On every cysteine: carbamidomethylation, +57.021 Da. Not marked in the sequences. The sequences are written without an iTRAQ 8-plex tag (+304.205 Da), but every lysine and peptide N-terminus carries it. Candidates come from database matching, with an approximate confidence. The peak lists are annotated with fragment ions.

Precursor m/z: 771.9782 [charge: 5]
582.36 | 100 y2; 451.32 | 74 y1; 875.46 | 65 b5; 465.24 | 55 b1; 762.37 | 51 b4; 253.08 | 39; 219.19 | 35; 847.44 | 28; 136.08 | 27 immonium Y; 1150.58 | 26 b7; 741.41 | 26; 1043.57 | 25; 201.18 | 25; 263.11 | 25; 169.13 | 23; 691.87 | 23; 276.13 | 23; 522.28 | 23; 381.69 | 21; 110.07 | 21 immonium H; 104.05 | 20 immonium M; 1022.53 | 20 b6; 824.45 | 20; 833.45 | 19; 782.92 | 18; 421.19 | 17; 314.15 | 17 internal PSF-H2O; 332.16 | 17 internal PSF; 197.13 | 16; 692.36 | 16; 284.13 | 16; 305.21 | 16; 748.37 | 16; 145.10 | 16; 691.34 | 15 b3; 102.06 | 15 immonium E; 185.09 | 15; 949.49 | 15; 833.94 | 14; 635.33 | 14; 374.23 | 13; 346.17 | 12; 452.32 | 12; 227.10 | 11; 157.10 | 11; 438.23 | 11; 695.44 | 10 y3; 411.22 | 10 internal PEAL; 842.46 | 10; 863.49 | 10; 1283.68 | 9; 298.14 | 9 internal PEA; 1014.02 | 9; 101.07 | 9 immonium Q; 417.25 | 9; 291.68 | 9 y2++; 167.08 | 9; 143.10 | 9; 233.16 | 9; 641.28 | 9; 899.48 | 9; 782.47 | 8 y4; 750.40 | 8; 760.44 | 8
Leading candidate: CPEALFQPSFLGMESCGIHETTYNSIMK
Confidence: 90%
Modified residues: only the fixed ones
Molecular formula: C155[13C]14H263N41[15N]2O51S4
Theoretical neutral mass: 3854.8601 Da
Precursor error: -1.4 ppm
Cleavages seen: 10 of 27
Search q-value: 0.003
Observed mass: 3854.855 Da
Residues whose order the peaks leave open: P2-E3, P8-N24

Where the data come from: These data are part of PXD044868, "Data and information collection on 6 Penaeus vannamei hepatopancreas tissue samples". Sampled organism(s): Penaeus vannamei. Recorded for this sample: material: hepatopancreas; treatment: white spot syndrome virus infection; time: 12 h post infection. The peptides come from proteins digested with trypsin. Analysis was carried out on Q Exactive HF.